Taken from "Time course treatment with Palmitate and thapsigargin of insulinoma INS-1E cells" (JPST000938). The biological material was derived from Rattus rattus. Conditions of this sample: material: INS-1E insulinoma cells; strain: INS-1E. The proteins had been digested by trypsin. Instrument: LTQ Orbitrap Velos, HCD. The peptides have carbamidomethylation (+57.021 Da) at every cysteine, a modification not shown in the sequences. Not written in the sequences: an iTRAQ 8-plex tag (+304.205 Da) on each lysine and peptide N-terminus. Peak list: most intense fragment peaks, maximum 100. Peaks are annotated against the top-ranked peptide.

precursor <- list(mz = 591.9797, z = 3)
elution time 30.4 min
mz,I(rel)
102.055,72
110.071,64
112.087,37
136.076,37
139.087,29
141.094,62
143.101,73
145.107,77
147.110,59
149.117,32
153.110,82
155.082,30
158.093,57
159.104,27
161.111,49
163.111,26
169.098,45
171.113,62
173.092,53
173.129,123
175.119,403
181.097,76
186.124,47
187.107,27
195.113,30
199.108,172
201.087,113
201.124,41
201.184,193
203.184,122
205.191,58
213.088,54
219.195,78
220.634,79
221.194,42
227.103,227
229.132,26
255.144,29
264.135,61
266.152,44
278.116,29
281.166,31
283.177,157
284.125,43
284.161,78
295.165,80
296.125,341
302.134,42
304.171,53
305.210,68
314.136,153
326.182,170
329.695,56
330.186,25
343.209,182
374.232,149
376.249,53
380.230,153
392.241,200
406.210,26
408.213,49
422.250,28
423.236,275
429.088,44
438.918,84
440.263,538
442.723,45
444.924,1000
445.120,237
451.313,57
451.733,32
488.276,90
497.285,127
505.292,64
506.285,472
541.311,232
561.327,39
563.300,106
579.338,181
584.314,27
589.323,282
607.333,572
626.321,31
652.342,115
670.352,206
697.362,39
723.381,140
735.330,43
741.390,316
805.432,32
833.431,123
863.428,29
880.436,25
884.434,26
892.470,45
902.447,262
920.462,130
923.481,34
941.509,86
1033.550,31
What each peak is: y1 +R 175.12, y3 +PA 343.21, y4 +P 440.26, y4 2+ 220.63, y5 +T 541.31, y6 +E 670.35, y7 +A 741.39, y9 +SI 941.51, b1 +S 392.24, b2 +N 506.29, b3 +T 607.33, b5 +PE 833.43, b6 +S 920.46, b7 +I 1033.55, y1-NH3 158.09, y2-NH3 229.13, y3-NH3 326.18, y4-H2O 422.25, y4-NH3 423.24, y6-H2O 652.34, y7-H2O 723.38, y12-NH3 2+ 626.32, b2-H2O 488.28, b3-H2O 589.32, b6-H2O 902.45, a3 579.34, a5 805.43, a6 892.47, int. PA 169.10, int. TP-CO 171.11, int. AE-CO 173.09, int. SI-CO 173.13, int. TP-H2O 181.10, int. PP 195.11, int. TP 199.11, int. AE 201.09, int. SI 201.12, int. PE 227.10, int. PPA 266.15, int. AET-H2O 284.13, int. PES-H2O 296.13, int. AET 302.13, int. PES 314.14, Imm-E 102.06, Imm-R-NH3 112.09, whole tag 305.21
Suggested sequence: SNTPESIAETPPAR (prob. 99%)
Modifications: only the fixed ones | Formula: C68[13C]7H124N21[15N]O27 | Calculated mass: 1772.9211 Da | Precursor mass error: -2.2 ppm | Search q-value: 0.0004